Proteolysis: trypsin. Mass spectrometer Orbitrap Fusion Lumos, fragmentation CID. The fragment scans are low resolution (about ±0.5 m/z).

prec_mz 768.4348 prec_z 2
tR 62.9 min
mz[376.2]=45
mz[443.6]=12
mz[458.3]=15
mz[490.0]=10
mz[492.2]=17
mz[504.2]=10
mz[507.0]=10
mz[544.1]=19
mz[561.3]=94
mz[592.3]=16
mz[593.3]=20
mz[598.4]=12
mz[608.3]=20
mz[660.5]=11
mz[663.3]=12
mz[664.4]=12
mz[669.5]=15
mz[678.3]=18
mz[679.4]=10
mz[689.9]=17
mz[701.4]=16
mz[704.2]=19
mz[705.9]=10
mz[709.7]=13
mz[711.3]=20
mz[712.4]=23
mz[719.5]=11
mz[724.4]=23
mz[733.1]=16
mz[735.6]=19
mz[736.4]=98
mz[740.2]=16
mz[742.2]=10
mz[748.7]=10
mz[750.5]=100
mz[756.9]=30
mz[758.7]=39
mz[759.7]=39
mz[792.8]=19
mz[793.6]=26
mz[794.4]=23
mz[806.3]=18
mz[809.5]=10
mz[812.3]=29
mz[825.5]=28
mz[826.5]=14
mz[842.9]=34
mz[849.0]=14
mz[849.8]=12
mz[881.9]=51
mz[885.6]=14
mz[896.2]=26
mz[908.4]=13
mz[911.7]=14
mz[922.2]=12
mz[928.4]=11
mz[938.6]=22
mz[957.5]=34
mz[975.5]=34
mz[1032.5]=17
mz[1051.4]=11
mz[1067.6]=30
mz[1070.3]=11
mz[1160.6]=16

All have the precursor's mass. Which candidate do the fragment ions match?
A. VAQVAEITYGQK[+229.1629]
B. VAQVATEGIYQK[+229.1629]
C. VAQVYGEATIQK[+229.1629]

Answer: A (VAQVAEITYGQK[+229.1629]). Matched b and y ions by option: 13 for A, 5 for B and 6 for C.

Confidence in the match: 99%
Peaks accounted for:
376.2 → y1
504.2 → y2
561.3 → y3
724.4 → y4
825.5 → y5
938.6 → y6
1067.6 → y7
598.4 → b6
711.3 → b7
812.3 → b8
975.5 → b9
1032.5 → b10
1160.6 → b11
957.5 → b9-H2O
759.7 → precursor-H2O^2
826.5 → y5 isotope